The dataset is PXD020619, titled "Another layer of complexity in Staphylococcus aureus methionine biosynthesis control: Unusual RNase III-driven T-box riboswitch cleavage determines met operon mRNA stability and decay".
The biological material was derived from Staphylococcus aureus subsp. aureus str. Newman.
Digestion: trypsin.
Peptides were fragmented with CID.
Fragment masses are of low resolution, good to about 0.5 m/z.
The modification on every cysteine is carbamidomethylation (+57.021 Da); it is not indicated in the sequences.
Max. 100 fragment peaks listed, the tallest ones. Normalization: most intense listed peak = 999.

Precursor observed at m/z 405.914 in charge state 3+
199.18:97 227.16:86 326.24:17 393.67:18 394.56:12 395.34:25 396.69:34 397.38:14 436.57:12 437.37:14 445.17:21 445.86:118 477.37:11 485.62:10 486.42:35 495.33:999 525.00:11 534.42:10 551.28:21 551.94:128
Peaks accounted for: y8(2+) 395.34, y9(2+) 445.86, y10(2+) 495.33, y11(2+) 551.94, b2 227.16, a2 199.18
Peptide candidates:
- LLVTSEK[Label:13C(6)15N(2)]PGAGK[Label:13C(6)15N(2)] - 0.90
PTMs: a heavy SILAC label on K7 and a heavy SILAC label on K12 | Chemical formula: C41[13C]12H94N10[15N]4O17 | Share of listed intensity explained: 86% | Backbone bonds with an ion: 4 of 11 | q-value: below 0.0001 | Protein: non-specific protein-tyrosine kinase (capB, A0A0H3K5M2) | Residues: 47-58 | Stretches of unproven order: S5-K12